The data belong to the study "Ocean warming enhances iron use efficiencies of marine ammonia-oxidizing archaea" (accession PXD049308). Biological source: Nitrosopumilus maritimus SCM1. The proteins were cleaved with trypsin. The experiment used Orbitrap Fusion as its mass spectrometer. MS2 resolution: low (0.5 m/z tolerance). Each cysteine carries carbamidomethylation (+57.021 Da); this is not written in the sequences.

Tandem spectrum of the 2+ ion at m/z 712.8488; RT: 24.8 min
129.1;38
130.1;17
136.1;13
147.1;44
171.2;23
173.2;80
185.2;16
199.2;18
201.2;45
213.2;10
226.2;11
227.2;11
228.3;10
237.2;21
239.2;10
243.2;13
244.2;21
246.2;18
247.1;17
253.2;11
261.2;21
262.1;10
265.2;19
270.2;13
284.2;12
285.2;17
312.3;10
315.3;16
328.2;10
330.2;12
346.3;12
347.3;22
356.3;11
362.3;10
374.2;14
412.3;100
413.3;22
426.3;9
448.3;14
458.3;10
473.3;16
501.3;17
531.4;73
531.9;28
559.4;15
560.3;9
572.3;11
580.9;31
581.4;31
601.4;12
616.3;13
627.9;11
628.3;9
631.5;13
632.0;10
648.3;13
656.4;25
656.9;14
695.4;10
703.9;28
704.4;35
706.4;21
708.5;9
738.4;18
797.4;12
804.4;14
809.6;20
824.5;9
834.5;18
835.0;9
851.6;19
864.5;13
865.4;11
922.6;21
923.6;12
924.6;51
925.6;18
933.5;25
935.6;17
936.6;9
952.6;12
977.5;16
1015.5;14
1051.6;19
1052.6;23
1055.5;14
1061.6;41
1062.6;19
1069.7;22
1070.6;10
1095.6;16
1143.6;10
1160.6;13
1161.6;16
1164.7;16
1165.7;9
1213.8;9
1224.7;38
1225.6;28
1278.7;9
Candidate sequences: {"TVECTQFFPPAK": 0.90, "TVECTQFFPAPK": 0.05}
The peaks leave doubt about the order of one residue pair.
Mods: only the fixed ones; Chemical formula: C65H97N15O19S; Calculated mass: 1423.6806 Da; Share of listed intensity explained: 30%; Cleavages seen: 9 of 11; Organism: Nitrosopumilus maritimus; Observed mass: 1423.683 Da; Residues the ladder does not order: T1-V2, P10-A11
Fragment annotation (first sequence):
129.1: y1-H2O
147.1: y1
173.2: a2
201.2: b2
312.3: b3-H2O
315.3: y3
330.2: b3
412.3: y4
413.3: y4 13C
559.4: y5
703.9: precursor-H2O²⁺
706.4: y6
834.5: y7
935.6: y8
936.6: y8 13C
1095.6: y9
1224.7: y10
1225.6: y10 13C
1278.7: b11